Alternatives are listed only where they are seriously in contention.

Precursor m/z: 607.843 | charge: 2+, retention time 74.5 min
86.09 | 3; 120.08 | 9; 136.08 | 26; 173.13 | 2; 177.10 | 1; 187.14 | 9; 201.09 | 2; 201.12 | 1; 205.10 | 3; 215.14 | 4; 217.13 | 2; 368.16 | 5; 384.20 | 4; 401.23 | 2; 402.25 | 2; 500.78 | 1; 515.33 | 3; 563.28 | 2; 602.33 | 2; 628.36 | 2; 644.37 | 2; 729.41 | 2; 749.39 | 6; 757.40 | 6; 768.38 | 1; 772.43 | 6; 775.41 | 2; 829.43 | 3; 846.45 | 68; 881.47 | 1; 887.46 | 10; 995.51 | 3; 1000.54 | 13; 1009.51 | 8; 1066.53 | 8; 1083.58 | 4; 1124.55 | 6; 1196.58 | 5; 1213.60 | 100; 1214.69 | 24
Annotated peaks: y3 (402.25), y4 (515.33), y5 (644.37), y6 (772.43), y7 (887.46), y8 (1000.54), y8 2+ (500.78), b2 (215.14), b9 (1083.58), a2 (187.14), immonium L/I (86.09)
Rank 1: TLLDQEINRL
Probability: 0.99
Modifications: none | Elemental formula: C52H91N15O18 | Share of listed intensity explained: 15% | Protein match: DENN domain-containing protein 4C (DENND4C, Q5VZ89) | Protein's organism: Homo sapiens
Likely interfering peptide: FGYPFRLNEA [z=2] - b2 (205.10), b3 (368.16), y5 (602.33), y6 (749.39), b6 (768.38), y7 (846.45), b7 (881.47), b8 (995.51), y8 (1009.51), y9 (1066.53), b9 (1124.55)

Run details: The analysed material came from Homo sapiens. Sample details: run type: fraction series; strain: SK-N-MC expressing HLA-A*02:01; material: cells; health: Ewing sarcoma; treatment: untreated; extract: HLA class I peptides (bb7.2 immunoprecipitation); fraction: 6. The experiment did not involve protease digestion of the sample. Acquisition instrument: Orbitrap Fusion.